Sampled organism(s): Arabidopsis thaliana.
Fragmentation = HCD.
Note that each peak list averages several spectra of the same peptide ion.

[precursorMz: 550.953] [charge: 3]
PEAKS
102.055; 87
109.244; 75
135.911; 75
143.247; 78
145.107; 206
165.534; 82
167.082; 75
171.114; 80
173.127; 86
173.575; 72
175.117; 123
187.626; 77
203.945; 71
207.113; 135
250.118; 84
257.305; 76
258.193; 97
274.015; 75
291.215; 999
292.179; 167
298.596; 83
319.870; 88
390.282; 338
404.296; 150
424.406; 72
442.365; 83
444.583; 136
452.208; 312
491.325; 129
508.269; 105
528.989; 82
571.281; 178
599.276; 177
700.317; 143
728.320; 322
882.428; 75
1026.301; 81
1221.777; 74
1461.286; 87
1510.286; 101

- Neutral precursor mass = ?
  1649.837 Da, obtained as 3 × (m/z − 1.00728).

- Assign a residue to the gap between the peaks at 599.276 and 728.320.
  The two peaks differ by 129.044; this matches glutamate (E), residue mass 129.043.

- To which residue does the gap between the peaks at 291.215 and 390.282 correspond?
  Observed 99.067, residue mass 99.068, matched to valine (V).

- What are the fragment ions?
  102.055	imm(E)
145.107	intact tag
291.215	y1
292.179	b1
390.282	y2
452.208	b2
491.325	y3
571.281	a3
599.276	b3
700.317	a4
728.320	b4

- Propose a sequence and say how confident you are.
  (+144.10)-FC(+57.02)FEPTSFTVK(+144.10) 0.99

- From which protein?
  Oxygen-evolving enhancer protein 1-1, chloroplastic (PSBO1, P23321), residues 136 to 146 (other genes whose proteins hold it: 1).